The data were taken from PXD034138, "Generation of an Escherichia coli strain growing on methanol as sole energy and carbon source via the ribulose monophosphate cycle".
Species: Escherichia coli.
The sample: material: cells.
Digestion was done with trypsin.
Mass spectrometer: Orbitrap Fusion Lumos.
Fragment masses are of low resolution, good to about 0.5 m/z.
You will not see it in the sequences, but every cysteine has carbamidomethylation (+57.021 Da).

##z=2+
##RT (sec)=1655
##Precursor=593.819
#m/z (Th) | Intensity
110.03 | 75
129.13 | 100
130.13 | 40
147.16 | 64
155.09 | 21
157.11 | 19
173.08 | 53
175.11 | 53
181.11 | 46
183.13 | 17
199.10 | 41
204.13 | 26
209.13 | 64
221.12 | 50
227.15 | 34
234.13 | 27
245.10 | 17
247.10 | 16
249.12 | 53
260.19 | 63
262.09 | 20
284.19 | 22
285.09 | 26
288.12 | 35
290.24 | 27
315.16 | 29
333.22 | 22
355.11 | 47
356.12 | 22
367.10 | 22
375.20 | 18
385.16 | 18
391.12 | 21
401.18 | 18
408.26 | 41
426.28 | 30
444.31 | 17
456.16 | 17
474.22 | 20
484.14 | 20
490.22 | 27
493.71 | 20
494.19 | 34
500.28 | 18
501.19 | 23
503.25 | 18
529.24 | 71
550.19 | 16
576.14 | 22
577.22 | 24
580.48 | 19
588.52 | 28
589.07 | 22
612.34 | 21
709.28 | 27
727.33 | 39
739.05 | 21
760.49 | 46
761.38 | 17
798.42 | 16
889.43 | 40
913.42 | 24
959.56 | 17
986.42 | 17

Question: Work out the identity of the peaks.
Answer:
mz,ion
147.16,y1
260.19,y2
375.20,y3
503.25,y4
760.49,y7
889.43,y8
986.42,y9
494.19,y9²⁺
529.24,y10²⁺
484.14,b5
129.13,y1-H2O
183.13,b2-H2O
173.08,a2
761.38,y7+i

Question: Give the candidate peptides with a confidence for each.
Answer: EAPEGTVKDIK, probability 99%

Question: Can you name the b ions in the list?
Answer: b5.

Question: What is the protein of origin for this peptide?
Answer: DNA-directed RNA polymerase subunit beta (rpoB, P0A8V4), residues 108 to 118.

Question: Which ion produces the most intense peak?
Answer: The signal at m/z 129.13 is annotated y1-H2O: the last residue (K), charge 1+ after loss of water.